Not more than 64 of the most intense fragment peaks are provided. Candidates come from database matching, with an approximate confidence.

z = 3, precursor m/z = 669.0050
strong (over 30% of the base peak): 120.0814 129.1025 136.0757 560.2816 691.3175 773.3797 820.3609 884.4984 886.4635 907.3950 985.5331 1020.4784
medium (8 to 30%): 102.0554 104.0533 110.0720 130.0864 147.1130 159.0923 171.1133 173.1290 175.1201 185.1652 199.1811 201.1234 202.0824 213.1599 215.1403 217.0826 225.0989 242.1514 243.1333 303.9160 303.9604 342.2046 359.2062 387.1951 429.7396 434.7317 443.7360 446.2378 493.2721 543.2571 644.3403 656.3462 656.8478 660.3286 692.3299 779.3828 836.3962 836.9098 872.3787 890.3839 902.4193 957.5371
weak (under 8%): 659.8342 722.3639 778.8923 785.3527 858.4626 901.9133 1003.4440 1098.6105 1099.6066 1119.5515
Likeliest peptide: SRTGLEELVLSEMNSPSR [secure, 99%]
PTMs: none | Precursor mass error: -0.7 ppm | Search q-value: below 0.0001 | Protein: GRIP1-associated protein 1 (Gripap1, Q8VD04) | Measured neutral mass: 2003.993 Da | Residues the ladder does not order: S1-E6, P16-S17
Interpreted peaks: 102.0554 -> immonium E, 104.0533 -> immonium M, 171.1133 -> internal-GL, 173.1290 -> internal-LS-CO, 175.1201 -> y1, 185.1652 -> internal-LV-CO, 201.1234 -> internal-LS, 202.0824 -> internal-NS, 213.1599 -> internal-LV, 215.1403 -> internal-LE-CO, 217.0826 -> internal-SE, 243.1333 -> internal-LE, 342.2046 -> internal-ELV, 359.2062 -> y3, 387.1951 -> b7^2+, 434.7317 -> b8-H2O^2+, 443.7360 -> b8^2+, 446.2378 -> y4, 493.2721 -> b9^2+, 543.2571 -> y5-NH3, 560.2816 -> y5, 644.3403 -> b6, 691.3175 -> y6, 773.3797 -> b7, 820.3609 -> y7, 886.4635 -> b8, 890.3839 -> y8-NH3, 907.3950 -> y8, 957.5371 -> a9, 985.5331 -> b9, 1003.4440 -> y9-NH3, 1020.4784 -> y9, 1098.6105 -> b10, 1099.6066 -> b10 isotope, 1119.5515 -> y10

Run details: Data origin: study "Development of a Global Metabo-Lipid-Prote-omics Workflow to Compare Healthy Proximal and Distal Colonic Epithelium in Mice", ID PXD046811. The sample originates from Mus musculus. Conditions of this sample: genotype: wild type; health: healthy. Proteolysis was carried out with trypsin. Instrument: Q Exactive HF-X; fragmentation: HCD.